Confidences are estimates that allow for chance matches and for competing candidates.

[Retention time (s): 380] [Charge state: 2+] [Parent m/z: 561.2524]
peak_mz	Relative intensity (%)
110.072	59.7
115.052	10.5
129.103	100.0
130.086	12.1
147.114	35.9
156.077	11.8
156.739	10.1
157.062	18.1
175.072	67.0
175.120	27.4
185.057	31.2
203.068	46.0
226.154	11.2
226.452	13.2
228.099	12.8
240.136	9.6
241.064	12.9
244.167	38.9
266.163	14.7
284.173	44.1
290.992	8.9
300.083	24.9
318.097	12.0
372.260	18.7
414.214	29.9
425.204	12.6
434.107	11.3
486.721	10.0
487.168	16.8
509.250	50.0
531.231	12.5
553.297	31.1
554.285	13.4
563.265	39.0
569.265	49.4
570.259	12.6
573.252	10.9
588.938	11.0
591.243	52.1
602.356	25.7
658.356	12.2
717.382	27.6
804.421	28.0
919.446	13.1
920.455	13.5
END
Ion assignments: y1 = 147.114, y2 = 244.167, y3 = 372.260, y5 = 602.356, y6 = 717.382, y7 = 804.421, y8 = 919.446, b2 = 203.068, b3 = 318.097, y1-H2O = 129.103, y1-NH3 = 130.086, b2-H2O = 185.057, b3-H2O = 300.083, a2 = 175.072, y8 13C = 920.455
Interpretation: DSDSDTEKPK
Estimated probability: 0.99
Molecular formula: C44H72N12O22; Monoisotopic mass: 1120.4884 Da; Intensity explained: 44%; Backbone bonds with an ion: 7 of 9; Measured neutral mass: 1120.490 Da; Order not fixed by the main ion series: D1-S2, T6-E7

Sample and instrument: Digestion: trypsin. These are HCD spectra.